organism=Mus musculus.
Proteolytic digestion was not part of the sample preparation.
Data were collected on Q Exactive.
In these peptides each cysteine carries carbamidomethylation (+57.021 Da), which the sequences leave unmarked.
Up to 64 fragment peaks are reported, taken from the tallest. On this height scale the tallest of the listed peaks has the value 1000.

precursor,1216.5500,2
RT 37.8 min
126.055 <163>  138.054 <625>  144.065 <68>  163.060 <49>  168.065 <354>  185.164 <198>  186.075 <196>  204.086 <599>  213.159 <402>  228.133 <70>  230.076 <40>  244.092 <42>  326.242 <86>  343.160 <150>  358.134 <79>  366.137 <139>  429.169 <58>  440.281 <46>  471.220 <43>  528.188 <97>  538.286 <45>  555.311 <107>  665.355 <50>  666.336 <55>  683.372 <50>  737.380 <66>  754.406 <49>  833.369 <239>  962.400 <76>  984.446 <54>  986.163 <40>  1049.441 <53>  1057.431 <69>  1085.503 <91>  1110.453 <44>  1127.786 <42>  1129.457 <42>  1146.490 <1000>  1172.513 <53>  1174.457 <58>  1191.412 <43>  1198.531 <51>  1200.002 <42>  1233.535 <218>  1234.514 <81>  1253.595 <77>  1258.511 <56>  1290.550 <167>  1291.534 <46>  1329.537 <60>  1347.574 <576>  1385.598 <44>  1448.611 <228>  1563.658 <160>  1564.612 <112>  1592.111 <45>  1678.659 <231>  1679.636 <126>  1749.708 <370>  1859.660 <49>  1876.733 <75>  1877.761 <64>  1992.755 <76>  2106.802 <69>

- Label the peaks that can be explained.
  833.369 = y8, 962.400 = y9, 1049.441 = y10, 1146.490 = y11, 1233.535 = y12, 1290.550 = y13, 1347.574 = y14, 1448.611 = y15, 1563.658 = y16, 1678.659 = y17, 1749.708 = y18, 1877.761 = y19, 1992.755 = y20, 2106.802 = y21, 1110.453 = y22^2, 213.159 = b2, 326.242 = b3, 440.281 = b4, 555.311 = b5, 683.372 = b6, 754.406 = b7, 984.446 = b9, 1085.503 = b10, 1129.457 = y11-NH3, 1329.537 = y14-H2O, 538.286 = b5-NH3, 665.355 = b6-H2O, 666.336 = b6-NH3, 737.380 = b7-NH3, 185.164 = a2, 228.133 = internal LN, 230.076 = internal ND, 244.092 = internal DQ, 343.160 = internal LND, 358.134 = internal NDQ, 429.169 = internal NDQA, 471.220 = internal LNDQ

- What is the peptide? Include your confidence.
  VLLNDQADDTGGSPSENRGAESEA, 99%

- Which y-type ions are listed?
  y8, y9, y10, y11, y12, y13, y14, y15, y16, y17, y18, y19, y20, y21 and y22.

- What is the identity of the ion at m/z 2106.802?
  The annotation at m/z 2106.802 is y21, which stands for the last 21 residues (NDQADDTGGSPSENRGAESEA), charge 1+.